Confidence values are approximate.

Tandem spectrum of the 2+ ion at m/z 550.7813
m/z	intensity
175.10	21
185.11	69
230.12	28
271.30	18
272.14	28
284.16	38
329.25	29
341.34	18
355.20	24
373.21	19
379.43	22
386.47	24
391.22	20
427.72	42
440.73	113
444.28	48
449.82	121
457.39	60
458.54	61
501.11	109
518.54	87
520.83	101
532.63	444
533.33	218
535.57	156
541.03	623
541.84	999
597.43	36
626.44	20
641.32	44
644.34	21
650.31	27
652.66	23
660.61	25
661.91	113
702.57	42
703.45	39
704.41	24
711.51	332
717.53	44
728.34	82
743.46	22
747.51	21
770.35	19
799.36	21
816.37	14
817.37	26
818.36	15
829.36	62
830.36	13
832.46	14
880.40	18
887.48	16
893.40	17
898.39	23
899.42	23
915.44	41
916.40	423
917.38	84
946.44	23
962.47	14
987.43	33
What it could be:
#1 LASTSDIEEK[+8.0142] (confidence 99%)
Modifications: a heavy SILAC label on K10
Chemical formula: C39[13C]6H77N9[15N]2O20
Precursor error: -0.7 ppm
Share of listed intensity explained: 40%
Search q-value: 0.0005
Neutral mass: 1099.548 Da
Fragment annotation:
y2 284.16
y5 641.32
y6 728.34
y7 829.36
y8 916.40
y9 987.43
b2 185.11
b3 272.14
b4 373.21
b8 817.37
b9 946.44
y8-H2O 898.39
y8-H2O++ 449.82
b4-H2O 355.20
b8-H2O 799.36
p-H2O++ 541.84
b8 13C 818.36
y7 13C 830.36
y8 13C 917.38

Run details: Organism: Homo sapiens. Conditions of this sample: strain: 293T; material: cell lysate; extract: streptavidin affinity purification. Protease for the digest: trypsin. The measurements were made on LTQ Orbitrap Velos. MS2 resolution: low (0.5 m/z tolerance).